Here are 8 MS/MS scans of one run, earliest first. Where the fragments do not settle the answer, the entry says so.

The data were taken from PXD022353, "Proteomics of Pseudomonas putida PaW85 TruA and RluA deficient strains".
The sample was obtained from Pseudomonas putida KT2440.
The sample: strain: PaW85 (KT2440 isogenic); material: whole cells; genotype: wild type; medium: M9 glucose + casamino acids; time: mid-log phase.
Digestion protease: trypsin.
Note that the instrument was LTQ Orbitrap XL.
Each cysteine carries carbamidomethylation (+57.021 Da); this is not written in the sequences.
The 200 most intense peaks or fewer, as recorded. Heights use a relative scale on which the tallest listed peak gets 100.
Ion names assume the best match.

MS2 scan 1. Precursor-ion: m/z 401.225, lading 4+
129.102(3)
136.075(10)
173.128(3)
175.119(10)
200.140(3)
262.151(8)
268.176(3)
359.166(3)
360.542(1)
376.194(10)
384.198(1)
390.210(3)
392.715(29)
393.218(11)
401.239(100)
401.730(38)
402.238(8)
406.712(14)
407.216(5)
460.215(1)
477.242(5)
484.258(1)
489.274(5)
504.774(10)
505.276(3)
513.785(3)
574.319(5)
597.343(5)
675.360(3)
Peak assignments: y1 +R (175.119) | y2 +S (262.151) | y9²⁺ (504.774) | b12²⁺ (597.343) | y9²⁺ isotope (505.276)
ID: RATPPALDTAKAFSR, 0.65; alternatively AKVQEILTNLDNSR selected as M+1, 0.10; alternatively other, 0.25

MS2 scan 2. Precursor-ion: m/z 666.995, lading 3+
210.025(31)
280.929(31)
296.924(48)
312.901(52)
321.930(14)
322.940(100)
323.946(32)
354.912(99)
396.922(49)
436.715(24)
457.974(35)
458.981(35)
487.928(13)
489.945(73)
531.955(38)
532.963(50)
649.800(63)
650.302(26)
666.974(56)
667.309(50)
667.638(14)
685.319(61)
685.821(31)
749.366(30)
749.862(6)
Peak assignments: none
ID: unidentified

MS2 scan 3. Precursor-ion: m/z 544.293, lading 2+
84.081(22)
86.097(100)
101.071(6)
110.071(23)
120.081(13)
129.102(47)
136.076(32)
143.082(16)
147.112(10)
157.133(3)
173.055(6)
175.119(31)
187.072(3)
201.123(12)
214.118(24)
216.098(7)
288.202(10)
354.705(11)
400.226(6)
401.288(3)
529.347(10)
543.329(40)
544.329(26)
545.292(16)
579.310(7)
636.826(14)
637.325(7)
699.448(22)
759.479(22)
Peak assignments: y1 +R (175.119) | y2 +L (288.202) | y3 +L (401.288) | y4 +Q (529.347) | y6 +GL (699.448) | b2 +GD (173.055) | immonium L/I (86.097) | immonium Q (101.071)
ID: GDDTGLQLLR, 0.90
Modifications: none

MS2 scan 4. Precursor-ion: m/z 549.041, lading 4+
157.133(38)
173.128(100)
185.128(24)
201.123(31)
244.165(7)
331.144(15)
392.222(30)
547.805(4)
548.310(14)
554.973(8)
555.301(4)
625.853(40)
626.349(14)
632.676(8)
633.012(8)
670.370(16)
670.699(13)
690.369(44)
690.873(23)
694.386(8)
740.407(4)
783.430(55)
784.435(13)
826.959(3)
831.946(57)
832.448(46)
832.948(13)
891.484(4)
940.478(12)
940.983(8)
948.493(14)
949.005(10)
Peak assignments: y11²⁺ (625.853) | y12²⁺ +E (690.369) | y14²⁺ +SV (783.430) | y15²⁺ +P (831.946) | y15³⁺ (554.973) | y17²⁺ +GC (940.478) | b2 +SI (201.123) | a2 (173.128) | int. IGC (331.144) | y11²⁺ isotope (626.349) | y12²⁺ isotope (690.873) | y15²⁺ isotope (832.448) | y15²⁺ 2nd isotope (832.948) | y17²⁺ isotope (940.983)
ID: SIIGCPSVEGVADRINHQIK, 0.90
Modifications: only the fixed ones

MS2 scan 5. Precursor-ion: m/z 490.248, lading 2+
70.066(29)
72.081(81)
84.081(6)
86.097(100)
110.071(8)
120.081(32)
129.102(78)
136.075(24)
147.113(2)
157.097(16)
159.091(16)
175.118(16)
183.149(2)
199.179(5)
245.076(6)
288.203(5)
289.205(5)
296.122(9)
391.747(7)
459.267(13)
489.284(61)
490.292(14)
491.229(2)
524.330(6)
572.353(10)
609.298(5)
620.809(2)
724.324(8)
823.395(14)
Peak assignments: y1 +K (147.113) | y4 +FWE (609.298) | y5 +D (724.324) | y6 +V (823.395) | b2 +GV (157.097) | a2 (129.102) | immonium V (72.081) | immonium K-NH3 (84.081) | immonium F (120.081) | immonium W (159.091)
ID: GVVDFWEK, 0.85; alternatively other, 0.15
Modifications: none

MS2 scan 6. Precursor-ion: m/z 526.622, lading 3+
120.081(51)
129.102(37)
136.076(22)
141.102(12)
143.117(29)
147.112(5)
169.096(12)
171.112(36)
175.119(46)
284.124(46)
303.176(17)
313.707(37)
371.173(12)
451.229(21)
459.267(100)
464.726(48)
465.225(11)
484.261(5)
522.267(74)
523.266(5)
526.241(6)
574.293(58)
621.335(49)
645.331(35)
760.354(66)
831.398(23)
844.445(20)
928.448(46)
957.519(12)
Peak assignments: y1 +R (175.119) | y3 +FE (451.229) | y4 +A (522.267) | y5 +V (621.335) | b8 (844.445) | b9 +L (957.519) | immonium F (120.081) | y4 isotope (523.266)
ID: KLSLTDEGLVAFER, 0.90
Modifications: none
Likely interfering peptide: VALFSMPADADGVQR/3 at m/z 526.26, with b2 (171.112) | y2 (303.176) | y4 (459.267) | y5 (574.293) | y6 (645.331) | y7 (760.354) | y8 (831.398) | y9 (928.448)

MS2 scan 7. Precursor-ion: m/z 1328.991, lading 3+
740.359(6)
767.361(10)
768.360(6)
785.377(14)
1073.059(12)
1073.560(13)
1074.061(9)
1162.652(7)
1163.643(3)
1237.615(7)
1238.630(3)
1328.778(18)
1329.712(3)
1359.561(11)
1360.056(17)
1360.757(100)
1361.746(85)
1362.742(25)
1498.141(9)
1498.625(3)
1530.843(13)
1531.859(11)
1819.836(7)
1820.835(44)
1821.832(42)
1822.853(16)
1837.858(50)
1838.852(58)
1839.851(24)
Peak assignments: none
ID: unassigned

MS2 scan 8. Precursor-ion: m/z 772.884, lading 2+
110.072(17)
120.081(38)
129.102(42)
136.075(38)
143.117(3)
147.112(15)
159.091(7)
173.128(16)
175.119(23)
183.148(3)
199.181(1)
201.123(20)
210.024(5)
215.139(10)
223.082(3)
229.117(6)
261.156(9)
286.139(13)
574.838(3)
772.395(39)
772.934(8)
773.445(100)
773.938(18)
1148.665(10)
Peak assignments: none
ID: unknown